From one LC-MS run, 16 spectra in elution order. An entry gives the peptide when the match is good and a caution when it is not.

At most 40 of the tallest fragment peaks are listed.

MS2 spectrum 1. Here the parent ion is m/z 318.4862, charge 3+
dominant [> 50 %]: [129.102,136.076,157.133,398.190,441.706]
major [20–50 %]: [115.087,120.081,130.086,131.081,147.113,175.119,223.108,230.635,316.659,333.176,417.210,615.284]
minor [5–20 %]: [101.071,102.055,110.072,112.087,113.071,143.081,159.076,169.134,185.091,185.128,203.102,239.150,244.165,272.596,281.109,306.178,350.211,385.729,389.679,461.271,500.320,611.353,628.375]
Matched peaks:
  175.12 y1 +R
  230.64 y3 2+ +RE
  316.66 y5 2+ +GD
  398.19 y6 2+ +Y
  441.71 y7 2+ +S
  159.08 b2 +AS
  615.28 y5-NH3
  389.68 y6-NH3 2+
  131.08 a2
  102.06 immonium E
  112.09 immonium R-NH3
  136.08 immonium Y
Possible identities:
  ASYGDRER: 90%

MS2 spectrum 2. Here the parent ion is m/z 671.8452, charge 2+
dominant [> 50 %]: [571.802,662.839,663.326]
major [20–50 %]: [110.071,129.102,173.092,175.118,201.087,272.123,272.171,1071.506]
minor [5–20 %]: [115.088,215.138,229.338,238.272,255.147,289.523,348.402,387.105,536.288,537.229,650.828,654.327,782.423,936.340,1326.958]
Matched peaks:
  175.12 y1 +R
  272.17 y2 +P
  536.29 y10 2+
  571.80 y11 2+ +A
  201.09 b2 +AE
  272.12 b3 +A
  1071.51 b11
  255.15 y2-NH3
  782.42 y7-NH3
  173.09 a2
  662.84 precursor-H2O 2+
  663.33 precursor-NH3 2+
Possible identities:
  AEAASNNSGLRPR: 80%

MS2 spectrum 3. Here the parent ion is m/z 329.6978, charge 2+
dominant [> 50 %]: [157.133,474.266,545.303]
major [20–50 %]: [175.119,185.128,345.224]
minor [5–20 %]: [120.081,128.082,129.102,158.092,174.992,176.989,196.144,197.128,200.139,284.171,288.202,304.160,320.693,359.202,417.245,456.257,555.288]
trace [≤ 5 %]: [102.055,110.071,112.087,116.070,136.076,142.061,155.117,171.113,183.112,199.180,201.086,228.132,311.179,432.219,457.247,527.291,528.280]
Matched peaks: no assignments
Possible identities: no confident match

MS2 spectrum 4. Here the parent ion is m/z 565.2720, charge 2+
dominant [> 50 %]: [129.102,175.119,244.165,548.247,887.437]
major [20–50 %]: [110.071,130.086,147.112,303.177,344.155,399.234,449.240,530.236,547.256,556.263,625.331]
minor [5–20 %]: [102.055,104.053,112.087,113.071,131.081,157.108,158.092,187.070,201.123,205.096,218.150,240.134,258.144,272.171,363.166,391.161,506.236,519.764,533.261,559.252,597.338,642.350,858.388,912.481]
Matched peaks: no assignments
Possible identities: no confident match

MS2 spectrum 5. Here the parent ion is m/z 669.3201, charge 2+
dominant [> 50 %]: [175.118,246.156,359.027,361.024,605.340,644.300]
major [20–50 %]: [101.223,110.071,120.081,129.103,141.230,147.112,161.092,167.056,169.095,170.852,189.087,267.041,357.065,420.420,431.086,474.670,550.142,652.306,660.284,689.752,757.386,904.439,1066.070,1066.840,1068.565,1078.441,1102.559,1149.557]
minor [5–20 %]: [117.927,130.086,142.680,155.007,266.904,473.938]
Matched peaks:
  147.11 y1 +K
  644.30 y6
  757.39 y7 +L
  904.44 y8 +F
  1149.56 y11 +SGT
  189.09 b2 +TS
  129.10 y1-H2O
  130.09 y1-NH3
  161.09 a2
  110.07 immonium H
  120.08 immonium F
Possible identities:
  TSSGTFLSASHDK: 90%

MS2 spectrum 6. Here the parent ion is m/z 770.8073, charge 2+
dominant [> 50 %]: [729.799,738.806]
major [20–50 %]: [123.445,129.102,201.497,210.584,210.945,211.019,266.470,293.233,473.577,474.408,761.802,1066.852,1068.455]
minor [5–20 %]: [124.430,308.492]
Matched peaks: no assignments
Possible identities: none found

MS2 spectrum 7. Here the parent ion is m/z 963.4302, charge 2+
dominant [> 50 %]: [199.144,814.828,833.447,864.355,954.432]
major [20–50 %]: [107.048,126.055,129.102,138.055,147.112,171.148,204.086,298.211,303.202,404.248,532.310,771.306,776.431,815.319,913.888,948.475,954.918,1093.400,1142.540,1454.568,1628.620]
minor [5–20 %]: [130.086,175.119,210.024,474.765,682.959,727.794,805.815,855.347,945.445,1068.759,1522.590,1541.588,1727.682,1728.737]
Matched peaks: no assignments
Possible identities: no reliable match

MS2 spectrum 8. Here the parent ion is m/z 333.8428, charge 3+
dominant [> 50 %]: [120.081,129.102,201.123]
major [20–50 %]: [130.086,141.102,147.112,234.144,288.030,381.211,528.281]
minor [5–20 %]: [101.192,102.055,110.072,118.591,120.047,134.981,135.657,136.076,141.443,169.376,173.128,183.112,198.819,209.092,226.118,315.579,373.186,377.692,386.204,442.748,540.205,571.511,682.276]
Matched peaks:
  147.11 y1 +K
  234.14 y2 +S
  381.21 y3 +F
  528.28 y4 +F
  386.20 y6 2+ +DK
  442.75 y7 2+ +L
  129.10 y1-H2O
  130.09 y1-NH3
  377.69 y6-NH3 2+
  201.12 a2
  120.08 immonium F
Possible identities:
  DLDKFFSK: 98%

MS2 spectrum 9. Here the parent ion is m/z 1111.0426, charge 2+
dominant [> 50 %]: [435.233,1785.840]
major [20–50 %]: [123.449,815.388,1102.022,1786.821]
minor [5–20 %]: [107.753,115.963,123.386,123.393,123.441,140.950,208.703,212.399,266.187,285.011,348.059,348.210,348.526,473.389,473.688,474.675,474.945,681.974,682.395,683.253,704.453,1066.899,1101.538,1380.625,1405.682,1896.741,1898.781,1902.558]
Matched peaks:
  435.23 y3 +PYR
  1405.68 y12
  815.39 b7
  1785.84 b16
  1101.54 precursor-H2O 2+
  1102.02 precursor-NH3 2+
Possible identities:
  RDESIVDNYHGTLVADPYR with an M+1 precursor: 35%

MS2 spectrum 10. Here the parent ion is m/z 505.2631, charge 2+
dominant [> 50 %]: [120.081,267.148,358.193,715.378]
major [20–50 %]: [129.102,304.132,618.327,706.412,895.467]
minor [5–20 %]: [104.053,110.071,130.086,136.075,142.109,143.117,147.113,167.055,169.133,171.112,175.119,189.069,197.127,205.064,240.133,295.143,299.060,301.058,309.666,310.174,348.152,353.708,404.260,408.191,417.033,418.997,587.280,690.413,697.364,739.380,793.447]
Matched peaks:
  147.11 y1 +K
  408.19 y3 +TC[Carbamidomethyl]
  618.33 y5 +PL
  309.67 y5 2+
  715.38 y6 +P
  358.19 y6 2+
  295.14 b2 +FF
  129.10 y1-H2O
  130.09 y1-NH3
  697.36 y6-H2O
  267.15 a2
  120.08 immonium F
Possible identities:
  FFPPLTC[Carbamidomethyl]K: 70%

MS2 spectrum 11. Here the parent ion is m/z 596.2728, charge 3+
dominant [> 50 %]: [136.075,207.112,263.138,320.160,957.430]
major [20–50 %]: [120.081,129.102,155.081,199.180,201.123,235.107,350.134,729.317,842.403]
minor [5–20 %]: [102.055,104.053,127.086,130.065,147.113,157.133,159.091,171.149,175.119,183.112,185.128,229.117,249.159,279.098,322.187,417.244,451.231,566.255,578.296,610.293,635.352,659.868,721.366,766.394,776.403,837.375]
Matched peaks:
  147.11 y1 +K
  417.24 y4 +AAQ
  635.35 y6 +AF
  766.39 y7 +M
  837.38 y14 2+
  229.12 b2 +LD
  129.10 y1-H2O
  957.43 b8-CH4SO
  201.12 a2
  102.06 immonium E
  104.05 immonium M
  120.08 immonium F
  159.09 immonium W
Possible identities:
  LDDEM[Oxidation]KSWMAFAAQK: 70%
  LDDEMKSWM[Oxidation]AFAAQK: 5%
These differ only in where the modification sits.

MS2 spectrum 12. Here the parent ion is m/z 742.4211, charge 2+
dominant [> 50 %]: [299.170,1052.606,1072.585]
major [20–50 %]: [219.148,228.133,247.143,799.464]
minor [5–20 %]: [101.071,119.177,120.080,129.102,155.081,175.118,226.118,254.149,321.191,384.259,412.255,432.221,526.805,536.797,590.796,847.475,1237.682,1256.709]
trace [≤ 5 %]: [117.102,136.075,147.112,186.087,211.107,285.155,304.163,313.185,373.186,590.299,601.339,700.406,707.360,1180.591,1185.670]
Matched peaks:
  175.12 y1 +R
  601.34 y5
  700.41 y6 +V
  847.48 y7 +F
  1072.59 y9 +PQ
  536.80 y9 2+
  1185.67 y10 +I
  1256.71 y11 +A
  228.13 b2 +VQ
  299.17 b3 +A
  412.26 b4 +I
  211.11 b2-NH3
  384.26 a4
  219.15 FV-CO internal
  226.12 PQ internal
  247.14 FV internal
  313.19 QAI internal
  373.19 PQF internal
  101.07 immonium Q
  120.08 immonium F
Possible identities:
  VQAIPQFVQAVQR: 95%

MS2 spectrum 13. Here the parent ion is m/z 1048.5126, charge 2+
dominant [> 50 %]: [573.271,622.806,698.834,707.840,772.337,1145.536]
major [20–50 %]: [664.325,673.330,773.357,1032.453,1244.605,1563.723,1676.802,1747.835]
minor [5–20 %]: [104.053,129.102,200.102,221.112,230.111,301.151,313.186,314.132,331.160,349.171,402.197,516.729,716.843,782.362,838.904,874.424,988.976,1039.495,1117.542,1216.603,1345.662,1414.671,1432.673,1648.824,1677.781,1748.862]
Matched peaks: no assignments
Possible identities: no confident match

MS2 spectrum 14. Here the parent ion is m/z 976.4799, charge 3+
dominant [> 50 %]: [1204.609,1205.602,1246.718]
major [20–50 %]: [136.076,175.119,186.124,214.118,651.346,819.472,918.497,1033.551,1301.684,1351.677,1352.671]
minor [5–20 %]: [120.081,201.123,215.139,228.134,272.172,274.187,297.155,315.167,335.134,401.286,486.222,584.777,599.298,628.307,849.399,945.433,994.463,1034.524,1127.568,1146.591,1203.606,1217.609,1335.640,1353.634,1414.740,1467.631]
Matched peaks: no assignments
Possible identities: unknown

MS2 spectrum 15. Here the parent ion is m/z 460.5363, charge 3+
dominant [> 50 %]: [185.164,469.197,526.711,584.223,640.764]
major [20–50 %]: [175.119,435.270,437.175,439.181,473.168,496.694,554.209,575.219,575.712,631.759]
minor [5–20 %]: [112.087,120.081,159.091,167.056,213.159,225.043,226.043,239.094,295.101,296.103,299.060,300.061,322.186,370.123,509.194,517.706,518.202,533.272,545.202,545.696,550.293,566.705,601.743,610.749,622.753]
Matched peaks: no assignments
Possible identities: unknown

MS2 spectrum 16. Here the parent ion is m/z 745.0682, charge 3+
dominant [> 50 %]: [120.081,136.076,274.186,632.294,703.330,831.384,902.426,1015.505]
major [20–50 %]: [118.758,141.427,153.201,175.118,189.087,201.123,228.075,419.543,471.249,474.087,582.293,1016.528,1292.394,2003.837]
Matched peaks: no assignments
Possible identities: unknown

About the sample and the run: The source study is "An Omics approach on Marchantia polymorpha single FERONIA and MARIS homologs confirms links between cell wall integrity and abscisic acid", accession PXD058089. The sample comes from Marchantia polymorpha. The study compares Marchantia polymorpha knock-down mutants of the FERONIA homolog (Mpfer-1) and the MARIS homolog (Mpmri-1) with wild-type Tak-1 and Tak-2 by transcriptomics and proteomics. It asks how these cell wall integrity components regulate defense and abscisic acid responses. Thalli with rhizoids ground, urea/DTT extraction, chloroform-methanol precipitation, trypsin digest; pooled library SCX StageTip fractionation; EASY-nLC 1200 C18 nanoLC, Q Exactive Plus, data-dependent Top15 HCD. Experimental condition: run type: fraction series; material: thallus with rhizoids; pooled conditions: Tak-1, Tak-2, Mpfer-1, Mpmri-1; extract: strong cation exchange fractionation; fraction: SCX fraction 8. The peptides come from proteins digested with trypsin. The instrument was Q Exactive Plus, and the fragmentation method was HCD.